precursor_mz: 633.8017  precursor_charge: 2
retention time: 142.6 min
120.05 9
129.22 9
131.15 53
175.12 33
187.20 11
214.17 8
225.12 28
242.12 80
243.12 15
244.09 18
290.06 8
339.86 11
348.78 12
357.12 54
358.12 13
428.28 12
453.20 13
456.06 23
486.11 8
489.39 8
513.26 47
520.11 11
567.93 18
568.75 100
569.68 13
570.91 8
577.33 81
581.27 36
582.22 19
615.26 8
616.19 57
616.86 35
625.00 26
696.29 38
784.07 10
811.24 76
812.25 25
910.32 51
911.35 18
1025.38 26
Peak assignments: y1+ +R = 175.12, y2+ +D = 290.06, y3+ +Y = 453.20, y4+ +K = 581.27, y5+ +D = 696.29, y5++ = 348.78, y6+ +D = 811.24, y7+ +V = 910.32, y8+ +D = 1025.38, y8++ = 513.26, y9++ +Q = 577.33, b2+ +LQ = 242.12, b3+ +D = 357.12, b8++ = 489.39, b2-NH3+ = 225.12, a2+ = 214.17, a4+ = 428.28, b4+ or y7++ = 456.06, precursor-H2O++ = 625.00, b3+ isotope = 358.12, y6+ isotope = 812.25, y7+ isotope = 911.35
Top candidate: LQDVDDKYDR (prob. 0.99)
PTMs: none
Chemical formula: C53H83N15O21
Precursor mass error: +0.0 ppm
Intensity explained: 63%
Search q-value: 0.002
Taxon: Mus musculus
Neutral mass: 1265.589 Da
Specificity: one end was not made by the enzyme
Residues whose order the peaks leave open: none

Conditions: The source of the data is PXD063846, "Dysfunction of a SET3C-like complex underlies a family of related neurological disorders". The material is from Mus musculus. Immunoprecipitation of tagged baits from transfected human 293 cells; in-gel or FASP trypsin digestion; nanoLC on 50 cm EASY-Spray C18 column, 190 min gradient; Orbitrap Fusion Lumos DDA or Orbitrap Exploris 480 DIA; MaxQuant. Recorded for this sample: material: cells; treatment: bait: wild-type EGFP-ANKRD11. Digested with trypsin. Acquired with HCD fragmentation. Expect fragment mass errors of up to 0.5 m/z.